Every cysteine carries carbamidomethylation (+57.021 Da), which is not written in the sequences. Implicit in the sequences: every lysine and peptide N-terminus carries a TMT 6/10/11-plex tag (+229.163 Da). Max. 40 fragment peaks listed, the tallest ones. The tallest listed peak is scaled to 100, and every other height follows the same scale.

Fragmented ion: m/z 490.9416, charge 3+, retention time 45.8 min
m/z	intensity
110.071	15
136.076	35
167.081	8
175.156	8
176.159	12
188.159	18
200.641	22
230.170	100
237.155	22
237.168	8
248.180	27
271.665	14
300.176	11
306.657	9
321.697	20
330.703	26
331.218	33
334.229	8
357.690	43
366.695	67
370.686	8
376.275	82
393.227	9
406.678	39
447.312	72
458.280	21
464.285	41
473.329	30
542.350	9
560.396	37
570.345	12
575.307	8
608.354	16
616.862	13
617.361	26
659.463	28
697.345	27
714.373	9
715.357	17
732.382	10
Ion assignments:
| m/z | ion |
|---|---|
| 376.28 | y1 |
| 447.31 | y2 |
| 560.40 | y3 |
| 659.46 | y4 |
| 237.16 | b2^2+ |
| 406.68 | b5^2+ |
| 271.67 | b3-H3PO4^2+ |
| 300.18 | b4-H3PO4^2+ |
| 714.37 | b5-H3PO4 |
| 357.69 | b5-H3PO4^2+ |
| 458.28 | parent-H3PO4^3+ |
| 230.17 | cleaved tag |
Candidate: SRS(+79.97)GDVLAK (0.75); or S(+79.97)RSGDVLAK (0.25)
Source protein: Proline-rich protein 5 (PRR5, P85299); Taxon: Homo sapiens; Observed mass: 1469.803 Da

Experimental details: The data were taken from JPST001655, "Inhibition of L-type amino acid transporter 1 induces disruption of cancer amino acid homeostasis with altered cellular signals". organism=Homo sapiens. The sample: material: biliary tract cancer cells; strain: KKU-213; time: 30 min; extract: Fe(III)-IMAC phosphopeptide enrichment. Cleaved with trypsin. Instrument: Q Exactive.